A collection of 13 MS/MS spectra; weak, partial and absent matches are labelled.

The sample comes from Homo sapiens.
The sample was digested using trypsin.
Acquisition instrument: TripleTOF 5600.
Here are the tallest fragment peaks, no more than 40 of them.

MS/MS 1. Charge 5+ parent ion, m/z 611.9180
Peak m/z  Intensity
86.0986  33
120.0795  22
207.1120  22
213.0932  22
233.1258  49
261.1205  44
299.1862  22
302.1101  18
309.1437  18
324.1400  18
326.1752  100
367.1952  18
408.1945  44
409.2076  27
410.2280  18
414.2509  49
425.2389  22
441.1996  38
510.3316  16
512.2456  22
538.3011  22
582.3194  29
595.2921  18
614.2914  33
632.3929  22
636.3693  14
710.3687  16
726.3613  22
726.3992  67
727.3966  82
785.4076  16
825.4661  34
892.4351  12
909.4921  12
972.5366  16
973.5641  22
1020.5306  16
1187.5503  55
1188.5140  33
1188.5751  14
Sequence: IPDWTPQAYDPLDVLVPYFVPNTPAAR
Probability: 0.90
Could also be: nothing close
Source protein: N-sulphoglucosamine sulphohydrolase (SGSH, P51688)
Protein positions: 207-233
Interpreted peaks: 86.0986: immonium L/I; 299.1862: y3-H2O; 326.1752: b3; 408.1945: int PYF; 414.2509: y4; 441.1996: int DPLD; 595.2921: b5-H2O; 726.3992: y7; 825.4661: y8; 892.4351: b8-NH3; 972.5366: y9; 1187.5503: b10

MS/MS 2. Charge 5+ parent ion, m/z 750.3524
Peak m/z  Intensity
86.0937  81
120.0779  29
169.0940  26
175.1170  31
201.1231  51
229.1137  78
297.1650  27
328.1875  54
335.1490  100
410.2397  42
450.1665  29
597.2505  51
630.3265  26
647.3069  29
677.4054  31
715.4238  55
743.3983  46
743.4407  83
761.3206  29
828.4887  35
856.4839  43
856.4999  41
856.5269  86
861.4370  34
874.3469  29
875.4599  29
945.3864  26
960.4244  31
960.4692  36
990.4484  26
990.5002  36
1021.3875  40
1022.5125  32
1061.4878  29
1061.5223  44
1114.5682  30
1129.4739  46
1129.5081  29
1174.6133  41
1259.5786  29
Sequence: LDC(+57.02)GASC(+57.02)AADPGAALPAVLLGAPEPDSGPGPTQGSWER
Probability: 0.60
Could also be: something unlisted, probability 0.40
Interpreted peaks: 86.0937: immonium L/I; 175.1170: y1; 201.1231: a2; 960.4692: y8; 1021.3875: b10

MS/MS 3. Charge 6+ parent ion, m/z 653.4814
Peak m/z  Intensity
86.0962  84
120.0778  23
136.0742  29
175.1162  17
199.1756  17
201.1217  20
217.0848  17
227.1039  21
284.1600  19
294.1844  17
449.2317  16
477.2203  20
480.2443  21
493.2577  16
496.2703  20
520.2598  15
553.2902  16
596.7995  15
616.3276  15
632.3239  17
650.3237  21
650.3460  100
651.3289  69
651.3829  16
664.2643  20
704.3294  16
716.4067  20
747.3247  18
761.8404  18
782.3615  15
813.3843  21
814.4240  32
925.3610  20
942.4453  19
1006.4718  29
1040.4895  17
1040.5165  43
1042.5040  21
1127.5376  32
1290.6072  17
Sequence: KC(+57.02)PDYTC(+57.02)PITFSSPADITILLDGSASVGSHNFDTTK
Probability: 0.60
Could also be: something unlisted, probability 0.40
Interpreted peaks: 86.0962: immonium L/I; 136.0742: immonium Y; 664.2643: b5; 704.3294: y14 2+; 747.3247: b6-H2O; 761.8404: y15 2+; 925.3610: b7; 1006.4718: y9

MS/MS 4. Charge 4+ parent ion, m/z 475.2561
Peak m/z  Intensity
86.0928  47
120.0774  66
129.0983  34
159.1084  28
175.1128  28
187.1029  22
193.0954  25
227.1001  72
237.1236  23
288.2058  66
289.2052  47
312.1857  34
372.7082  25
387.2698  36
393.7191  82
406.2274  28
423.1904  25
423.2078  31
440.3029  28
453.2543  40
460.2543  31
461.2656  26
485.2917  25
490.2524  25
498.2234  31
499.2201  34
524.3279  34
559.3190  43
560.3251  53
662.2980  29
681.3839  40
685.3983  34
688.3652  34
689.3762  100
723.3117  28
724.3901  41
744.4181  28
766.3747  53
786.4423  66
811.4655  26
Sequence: no reliable match

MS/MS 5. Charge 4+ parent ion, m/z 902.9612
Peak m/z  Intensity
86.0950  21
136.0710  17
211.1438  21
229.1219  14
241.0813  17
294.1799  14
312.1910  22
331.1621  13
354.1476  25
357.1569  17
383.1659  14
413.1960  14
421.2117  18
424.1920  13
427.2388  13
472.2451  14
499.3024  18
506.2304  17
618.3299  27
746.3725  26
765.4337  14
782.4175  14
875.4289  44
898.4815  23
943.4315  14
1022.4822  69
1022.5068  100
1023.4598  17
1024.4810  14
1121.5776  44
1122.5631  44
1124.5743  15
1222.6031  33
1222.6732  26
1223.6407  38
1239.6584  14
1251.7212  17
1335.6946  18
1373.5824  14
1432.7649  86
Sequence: no peptide assigned

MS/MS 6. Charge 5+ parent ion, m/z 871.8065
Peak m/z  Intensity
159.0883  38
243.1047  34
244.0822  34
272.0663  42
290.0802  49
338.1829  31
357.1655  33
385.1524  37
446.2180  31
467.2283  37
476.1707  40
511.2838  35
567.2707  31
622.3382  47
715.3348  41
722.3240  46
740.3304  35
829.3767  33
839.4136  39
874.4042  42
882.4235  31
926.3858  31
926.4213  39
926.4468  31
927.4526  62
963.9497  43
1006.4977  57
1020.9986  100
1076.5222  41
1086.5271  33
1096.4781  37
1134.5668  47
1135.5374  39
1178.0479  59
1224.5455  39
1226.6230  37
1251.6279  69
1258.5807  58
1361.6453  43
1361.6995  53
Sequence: no reliable match

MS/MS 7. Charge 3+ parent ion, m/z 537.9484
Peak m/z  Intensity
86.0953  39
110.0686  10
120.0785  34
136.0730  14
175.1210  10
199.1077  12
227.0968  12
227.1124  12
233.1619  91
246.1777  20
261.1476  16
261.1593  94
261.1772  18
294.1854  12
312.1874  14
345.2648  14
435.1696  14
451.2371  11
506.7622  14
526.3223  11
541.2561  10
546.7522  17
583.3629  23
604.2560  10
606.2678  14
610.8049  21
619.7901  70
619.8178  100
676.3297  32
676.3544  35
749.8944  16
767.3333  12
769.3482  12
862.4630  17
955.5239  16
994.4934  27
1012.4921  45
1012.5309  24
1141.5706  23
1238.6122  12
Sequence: LFLPEGPC(+57.02)DHTVVK
Probability: 0.60
Could also be: something unlisted, probability 0.40
Interpreted peaks: 86.0953: immonium L/I; 110.0686: immonium H; 120.0785: immonium F; 233.1619: a2; 246.1777: y2; 261.1593: b2; 583.3629: y5; 619.7901: y11 2+; 676.3297: y12 2+; 994.4934: y9-H2O; 1012.4921: y9

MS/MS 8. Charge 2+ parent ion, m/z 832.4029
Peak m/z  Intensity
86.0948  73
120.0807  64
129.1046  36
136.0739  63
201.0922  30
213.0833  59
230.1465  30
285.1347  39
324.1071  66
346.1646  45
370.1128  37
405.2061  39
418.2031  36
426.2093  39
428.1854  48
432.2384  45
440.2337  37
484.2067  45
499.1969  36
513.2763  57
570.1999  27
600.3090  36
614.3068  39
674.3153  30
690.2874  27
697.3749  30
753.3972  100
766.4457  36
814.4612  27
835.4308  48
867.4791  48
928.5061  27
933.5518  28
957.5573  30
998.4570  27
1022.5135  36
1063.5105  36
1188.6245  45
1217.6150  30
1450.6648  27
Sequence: unassigned

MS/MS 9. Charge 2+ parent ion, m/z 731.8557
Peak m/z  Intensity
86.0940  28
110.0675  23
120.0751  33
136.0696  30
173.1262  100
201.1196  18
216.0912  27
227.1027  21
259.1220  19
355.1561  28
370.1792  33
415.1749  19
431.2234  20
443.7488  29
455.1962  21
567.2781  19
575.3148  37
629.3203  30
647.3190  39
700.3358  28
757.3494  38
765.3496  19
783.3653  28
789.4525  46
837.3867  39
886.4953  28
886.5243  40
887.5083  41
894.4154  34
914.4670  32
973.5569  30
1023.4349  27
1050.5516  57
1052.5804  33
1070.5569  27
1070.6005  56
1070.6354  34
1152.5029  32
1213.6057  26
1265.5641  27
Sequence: unidentified

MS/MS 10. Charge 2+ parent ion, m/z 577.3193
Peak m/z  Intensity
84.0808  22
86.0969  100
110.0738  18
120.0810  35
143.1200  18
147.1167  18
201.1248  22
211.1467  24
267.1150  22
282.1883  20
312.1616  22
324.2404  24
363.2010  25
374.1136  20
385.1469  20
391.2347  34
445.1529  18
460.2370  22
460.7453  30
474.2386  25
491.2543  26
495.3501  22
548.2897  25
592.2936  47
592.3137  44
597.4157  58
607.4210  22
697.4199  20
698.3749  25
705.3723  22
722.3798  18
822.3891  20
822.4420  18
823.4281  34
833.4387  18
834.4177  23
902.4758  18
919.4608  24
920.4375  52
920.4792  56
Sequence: no reliable match

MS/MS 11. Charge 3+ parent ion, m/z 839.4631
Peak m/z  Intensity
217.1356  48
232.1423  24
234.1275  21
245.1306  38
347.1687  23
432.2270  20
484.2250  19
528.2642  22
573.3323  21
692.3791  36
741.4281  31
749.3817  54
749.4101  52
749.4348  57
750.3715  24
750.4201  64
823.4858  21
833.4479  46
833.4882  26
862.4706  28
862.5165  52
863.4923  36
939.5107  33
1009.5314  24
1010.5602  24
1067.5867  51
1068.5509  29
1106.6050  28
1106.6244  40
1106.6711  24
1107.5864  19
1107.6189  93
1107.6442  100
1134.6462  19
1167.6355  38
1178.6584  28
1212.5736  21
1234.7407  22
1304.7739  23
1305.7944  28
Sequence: no peptide assigned

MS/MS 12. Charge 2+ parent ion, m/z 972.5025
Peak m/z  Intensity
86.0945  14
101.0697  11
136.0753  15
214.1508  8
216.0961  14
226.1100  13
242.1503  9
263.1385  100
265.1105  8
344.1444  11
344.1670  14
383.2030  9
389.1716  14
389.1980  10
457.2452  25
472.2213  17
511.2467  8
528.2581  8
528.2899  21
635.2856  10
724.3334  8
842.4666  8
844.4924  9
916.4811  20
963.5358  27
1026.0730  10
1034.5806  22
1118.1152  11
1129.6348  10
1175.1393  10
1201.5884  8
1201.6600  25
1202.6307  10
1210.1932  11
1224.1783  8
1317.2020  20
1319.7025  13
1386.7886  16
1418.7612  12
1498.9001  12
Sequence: IQQM(+15.99)QRAETRASANAPR
Probability: 0.70
Could also be: something unlisted, probability 0.30
Interpreted peaks: 86.0945: immonium L/I; 101.0697: immonium Q; 214.1508: a2; 242.1503: b2; 457.2452: y4; 528.2581: y10-NH3 2+; 528.2899: y5; 842.4666: y8

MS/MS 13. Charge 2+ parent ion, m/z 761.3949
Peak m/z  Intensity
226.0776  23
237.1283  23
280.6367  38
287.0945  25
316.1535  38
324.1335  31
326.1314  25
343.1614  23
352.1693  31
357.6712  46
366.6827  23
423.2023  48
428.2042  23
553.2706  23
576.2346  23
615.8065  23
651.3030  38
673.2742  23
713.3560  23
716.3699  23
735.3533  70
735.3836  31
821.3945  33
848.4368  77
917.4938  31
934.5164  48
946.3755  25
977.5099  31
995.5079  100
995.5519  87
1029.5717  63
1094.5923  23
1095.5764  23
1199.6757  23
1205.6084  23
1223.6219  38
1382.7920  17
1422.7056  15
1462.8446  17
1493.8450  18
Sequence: ALNEVFIGESLSSR
Probability: 0.90
Could also be: nothing close
Source protein: NAD kinase 2, mitochondrial (NADK2, Q4G0N4)
Protein positions: 274-287
Interpreted peaks: 343.1614: int NEV; 428.2042: b4; 735.3533: y7; 848.4368: y8; 977.5099: y9-H2O; 995.5079: y9; 1094.5923: y10; 1205.6084: y11-H2O; 1223.6219: y11